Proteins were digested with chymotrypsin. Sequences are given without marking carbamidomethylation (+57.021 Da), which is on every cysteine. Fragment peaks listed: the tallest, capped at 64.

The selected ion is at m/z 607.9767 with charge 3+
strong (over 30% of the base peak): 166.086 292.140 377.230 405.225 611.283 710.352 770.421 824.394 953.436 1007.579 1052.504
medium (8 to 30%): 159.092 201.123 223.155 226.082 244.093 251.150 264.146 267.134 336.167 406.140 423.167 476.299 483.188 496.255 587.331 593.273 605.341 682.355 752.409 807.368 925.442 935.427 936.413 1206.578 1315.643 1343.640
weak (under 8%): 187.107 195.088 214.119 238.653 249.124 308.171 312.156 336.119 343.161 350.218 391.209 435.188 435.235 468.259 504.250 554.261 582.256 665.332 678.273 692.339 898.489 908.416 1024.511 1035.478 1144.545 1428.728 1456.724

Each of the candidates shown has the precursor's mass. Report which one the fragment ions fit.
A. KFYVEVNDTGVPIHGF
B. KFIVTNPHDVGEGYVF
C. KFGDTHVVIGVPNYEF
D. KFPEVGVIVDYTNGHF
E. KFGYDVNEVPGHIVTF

Answer: E

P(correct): 0.99
Labelled peaks: 166.086 y1 | 195.088 internal GH | 201.123 internal VT | 214.119 internal VN | 223.155 internal HI-CO | 226.082 internal NE-H2O | 244.093 internal NE | 249.124 y2-H2O | 251.150 internal HI | 267.134 y2 | 292.140 internal PGH | 308.171 internal GHI | 336.119 internal GYD | 343.161 internal VNE | 350.218 internal HIV | 391.209 internal VPGH | 405.225 internal PGHI | 435.188 internal GYDV | 468.259 a4 | 483.188 internal FGYD | 496.255 b4 | 593.273 b5-H2O | 605.341 internal PGHIVT | 611.283 b5 | 682.355 a6 | 692.339 b6-H2O | 710.352 b6 | 752.409 y7-H2O | 770.421 y7 | 807.368 b7-NH3 | 824.394 b7 | 925.442 a8 | 935.427 b8-H2O | 936.413 b8-NH3 | 953.436 b8 | 1024.511 a9 | 1035.478 b9-NH3 | 1052.504 b9 | 1206.578 b11 | 1315.643 a12 | 1343.640 b12 | 1428.728 a13 | 1456.724 b13